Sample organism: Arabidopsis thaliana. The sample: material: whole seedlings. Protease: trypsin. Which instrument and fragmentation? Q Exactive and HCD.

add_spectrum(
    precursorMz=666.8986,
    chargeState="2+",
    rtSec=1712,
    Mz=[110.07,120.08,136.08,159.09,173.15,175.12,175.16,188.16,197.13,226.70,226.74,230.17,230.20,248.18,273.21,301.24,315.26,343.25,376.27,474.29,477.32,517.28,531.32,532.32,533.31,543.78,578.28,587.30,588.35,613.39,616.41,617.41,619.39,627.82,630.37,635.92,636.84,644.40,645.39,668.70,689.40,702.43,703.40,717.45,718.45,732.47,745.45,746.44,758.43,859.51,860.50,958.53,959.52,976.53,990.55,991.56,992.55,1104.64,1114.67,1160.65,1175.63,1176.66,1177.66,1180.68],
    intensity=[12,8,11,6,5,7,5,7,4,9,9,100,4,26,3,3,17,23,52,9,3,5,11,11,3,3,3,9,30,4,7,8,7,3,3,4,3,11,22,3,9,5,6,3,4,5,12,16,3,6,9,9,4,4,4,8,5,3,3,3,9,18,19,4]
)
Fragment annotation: y1 376.27, y3 588.35, y4 689.40, y6 859.51, y7 990.55, b1 343.25, b2 474.29, b3 531.32, b4 644.40, b5 745.45, a1 315.26, a4 616.41, a5 717.45, tag ion 230.17
Proposed peptide: (tmt)-LMGLTPDK(tmt) [99%]
Modified residues: a TMT 6/10/11-plex tag on the N-terminus and a TMT 6/10/11-plex tag on K8; Elemental formula: C54[13C]8H107N11[15N]2O16S; Precursor mass error: -4.7 ppm; Intensity explained: 46%; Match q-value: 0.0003